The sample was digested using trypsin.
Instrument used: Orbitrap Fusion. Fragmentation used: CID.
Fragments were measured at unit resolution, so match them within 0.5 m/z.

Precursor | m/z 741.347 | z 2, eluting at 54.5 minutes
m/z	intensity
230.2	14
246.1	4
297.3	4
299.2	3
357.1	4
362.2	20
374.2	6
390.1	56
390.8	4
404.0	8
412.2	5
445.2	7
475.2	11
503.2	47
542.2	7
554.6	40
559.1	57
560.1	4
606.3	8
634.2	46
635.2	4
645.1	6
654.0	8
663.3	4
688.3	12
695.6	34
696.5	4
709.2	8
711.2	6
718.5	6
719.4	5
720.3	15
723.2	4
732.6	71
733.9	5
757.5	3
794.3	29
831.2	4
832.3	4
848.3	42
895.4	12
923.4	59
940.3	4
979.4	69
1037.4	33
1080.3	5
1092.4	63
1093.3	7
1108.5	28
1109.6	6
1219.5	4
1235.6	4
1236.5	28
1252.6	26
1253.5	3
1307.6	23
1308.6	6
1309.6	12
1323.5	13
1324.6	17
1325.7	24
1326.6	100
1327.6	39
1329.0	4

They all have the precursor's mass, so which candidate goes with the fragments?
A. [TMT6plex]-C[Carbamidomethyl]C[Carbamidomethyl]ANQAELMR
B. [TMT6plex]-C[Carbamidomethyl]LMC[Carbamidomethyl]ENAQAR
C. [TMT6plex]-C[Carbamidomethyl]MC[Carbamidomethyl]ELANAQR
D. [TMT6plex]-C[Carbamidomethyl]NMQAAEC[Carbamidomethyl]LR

Candidate B, [TMT6plex]-C[Carbamidomethyl]LMC[Carbamidomethyl]ENAQAR. Series b and y, matched ions: 4 for A, 17 for B, 7 for C and 5 for D.

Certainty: 99%
Peak annotations:
m/z 246.1: y2
m/z 357.1: y3-NH3
m/z 362.2: a1
m/z 374.2: y3
m/z 390.1: b1
m/z 445.2: y4
m/z 475.2: a2
m/z 503.2: b2
m/z 542.2: y5-NH3
m/z 559.1: y5
m/z 560.1: y5 M+1
m/z 606.3: a3
m/z 634.2: b3
m/z 635.2: b3 M+1
m/z 688.3: y6
m/z 732.6: prec-H2O 2+
m/z 794.3: b4
m/z 831.2: y7-NH3
m/z 848.3: y7
m/z 895.4: a5
m/z 923.4: b5
m/z 979.4: y8
m/z 1037.4: b6
m/z 1092.4: y9
m/z 1093.3: y9 M+1
m/z 1108.5: b7
m/z 1109.6: b7 M+1
m/z 1219.5: b8-NH3
m/z 1236.5: b8
m/z 1307.6: b9
m/z 1308.6: b9 M+1